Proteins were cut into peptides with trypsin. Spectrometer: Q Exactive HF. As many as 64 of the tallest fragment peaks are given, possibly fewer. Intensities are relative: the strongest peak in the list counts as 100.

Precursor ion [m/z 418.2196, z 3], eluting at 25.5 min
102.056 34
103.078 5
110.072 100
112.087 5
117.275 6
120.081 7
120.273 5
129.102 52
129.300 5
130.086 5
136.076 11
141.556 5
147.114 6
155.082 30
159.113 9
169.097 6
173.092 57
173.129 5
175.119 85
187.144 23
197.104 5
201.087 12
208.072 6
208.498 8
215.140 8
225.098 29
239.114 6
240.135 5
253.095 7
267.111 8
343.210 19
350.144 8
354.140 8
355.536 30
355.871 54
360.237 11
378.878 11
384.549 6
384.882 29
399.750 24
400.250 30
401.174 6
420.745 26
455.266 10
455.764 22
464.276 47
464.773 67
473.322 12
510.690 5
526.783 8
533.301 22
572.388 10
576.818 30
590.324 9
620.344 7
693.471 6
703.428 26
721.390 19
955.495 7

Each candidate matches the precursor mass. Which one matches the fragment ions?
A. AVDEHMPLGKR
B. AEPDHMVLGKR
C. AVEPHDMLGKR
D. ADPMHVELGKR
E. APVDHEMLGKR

Answer: B

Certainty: 99%
Marked peaks:
mz,ion
102.056,imm E
110.072,imm H
112.087,imm R-NH3
173.092,a2
175.119,y1
201.087,b2
343.210,y3-NH3
350.144,PDH internal
360.237,y3
420.745,y7 2+
473.322,y4
526.783,y9 2+
572.388,y5
703.428,y6